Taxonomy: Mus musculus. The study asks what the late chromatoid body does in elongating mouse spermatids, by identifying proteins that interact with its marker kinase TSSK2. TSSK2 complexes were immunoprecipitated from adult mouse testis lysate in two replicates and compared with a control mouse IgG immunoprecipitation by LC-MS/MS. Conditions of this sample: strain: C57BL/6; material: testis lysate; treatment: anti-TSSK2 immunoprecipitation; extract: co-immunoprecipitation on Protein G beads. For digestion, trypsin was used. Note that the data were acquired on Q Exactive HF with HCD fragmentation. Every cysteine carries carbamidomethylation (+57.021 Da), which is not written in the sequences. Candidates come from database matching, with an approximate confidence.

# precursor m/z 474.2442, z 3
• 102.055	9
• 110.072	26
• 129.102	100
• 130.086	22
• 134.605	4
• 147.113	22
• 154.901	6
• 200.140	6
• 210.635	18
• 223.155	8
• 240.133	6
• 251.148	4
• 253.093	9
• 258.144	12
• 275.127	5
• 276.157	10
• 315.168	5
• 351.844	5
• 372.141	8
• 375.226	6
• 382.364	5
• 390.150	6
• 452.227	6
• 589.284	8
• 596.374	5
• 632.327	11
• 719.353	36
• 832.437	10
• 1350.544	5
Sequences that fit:
* AKDHHISGAEVEK: 99%
Modified residues: none
Elemental formula: C60H97N19O21
Calculated monoisotopic mass: 1419.7106 Da
Mass error: +0.1 ppm
Explained intensity: 81%
Protein: Testis-specific serine/threonine-protein kinase 2 (Tssk2, O54863)
Organism: Mus musculus
Precursor neutral mass: 1419.711 Da
Order taken from the database: A1-K2, G8-E10
Annotated peaks: 102.06: Imm-E | 110.07: Imm-H | 129.10: y1-18 | 130.09: y1-17 | 147.11: y1 | 200.14: b2 | 253.09: int DH | 258.14: y2-18 | 275.13: int HH | 276.16: y2 | 315.17: b3 | 375.23: y3 | 390.15: int DHH | 452.23: b4 | 589.28: b5 | 632.33: y6 | 719.35: y7 | 832.44: y8